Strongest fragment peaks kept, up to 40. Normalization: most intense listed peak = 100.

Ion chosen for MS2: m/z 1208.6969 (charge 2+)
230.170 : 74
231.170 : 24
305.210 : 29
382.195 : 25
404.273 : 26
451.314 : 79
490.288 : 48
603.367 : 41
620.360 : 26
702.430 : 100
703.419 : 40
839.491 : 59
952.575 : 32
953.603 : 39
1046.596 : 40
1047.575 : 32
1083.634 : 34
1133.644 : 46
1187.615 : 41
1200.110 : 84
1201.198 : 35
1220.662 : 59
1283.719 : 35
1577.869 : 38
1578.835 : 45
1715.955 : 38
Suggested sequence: [TMTpro]-ANIVHLMLSSPEQIQK[TMTpro], 90%
Formula: C95[13C]14H184N24[15N]4O30S; Matched intensity: 56%; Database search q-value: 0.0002
Interpreted peaks:
mz,ion
305.210,tag ion
451.314,y1
490.288,b2
603.367,b3
702.430,b4
839.491,b5
952.575,b6
1046.596,y6
1133.644,y7
1220.662,y8
1283.719,b9
1577.869,y11
1578.835,b12-H2O

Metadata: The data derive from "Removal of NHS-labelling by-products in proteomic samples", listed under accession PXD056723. Organisms in this study: Homo sapiens and Bos taurus. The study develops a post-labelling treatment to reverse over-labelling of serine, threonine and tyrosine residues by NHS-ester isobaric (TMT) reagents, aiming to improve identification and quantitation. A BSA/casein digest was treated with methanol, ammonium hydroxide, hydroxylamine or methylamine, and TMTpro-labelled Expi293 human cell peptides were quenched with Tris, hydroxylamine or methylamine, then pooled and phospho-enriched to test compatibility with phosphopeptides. Sample details: strain: Expi293; material: cell line tryptic peptides; treatment: Tris quench. Protease: trypsin. Spectra from Orbitrap Ascend, fragmentation method HCD.